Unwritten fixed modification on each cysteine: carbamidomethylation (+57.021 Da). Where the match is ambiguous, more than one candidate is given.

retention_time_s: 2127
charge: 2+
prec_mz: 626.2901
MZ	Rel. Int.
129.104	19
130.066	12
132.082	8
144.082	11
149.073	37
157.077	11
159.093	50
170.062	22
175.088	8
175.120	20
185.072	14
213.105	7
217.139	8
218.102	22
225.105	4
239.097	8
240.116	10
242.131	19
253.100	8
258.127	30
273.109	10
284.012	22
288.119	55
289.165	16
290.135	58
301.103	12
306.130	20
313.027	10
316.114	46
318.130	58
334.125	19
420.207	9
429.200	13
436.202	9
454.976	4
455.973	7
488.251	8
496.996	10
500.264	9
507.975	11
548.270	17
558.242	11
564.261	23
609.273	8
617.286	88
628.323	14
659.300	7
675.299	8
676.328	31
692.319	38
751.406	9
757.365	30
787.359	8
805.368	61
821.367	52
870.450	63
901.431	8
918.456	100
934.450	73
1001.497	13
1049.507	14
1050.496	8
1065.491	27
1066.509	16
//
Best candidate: WM(ox)IEQQMNR
Reliability: 50%
Competing matches: WMIEQQM(ox)NR [50%]
The peaks do not settle the modification site.
Organism: Homo sapiens
Neutral mass: 1250.566 Da
Peak annotations (top candidate): y7 = 918.456, precursor-18(2+) = 617.286, y6 = 805.368, imm. W = 159.093, b2-18 = 316.114, y5 = 676.328, y8 = 1065.491, a2 = 306.130, y1 = 175.120, b2 = 334.125, y4 = 548.270, y2 = 289.165, y8-64 = 1001.497, b3-18 = 429.200, b4-18 = 558.242, y3 = 420.207, y7-17 = 901.431, y6-18 = 787.359, y5-17 = 659.300

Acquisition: The sample derives from Homo sapiens. Enzyme used for proteolysis: trypsin. Fragmentation type: HCD.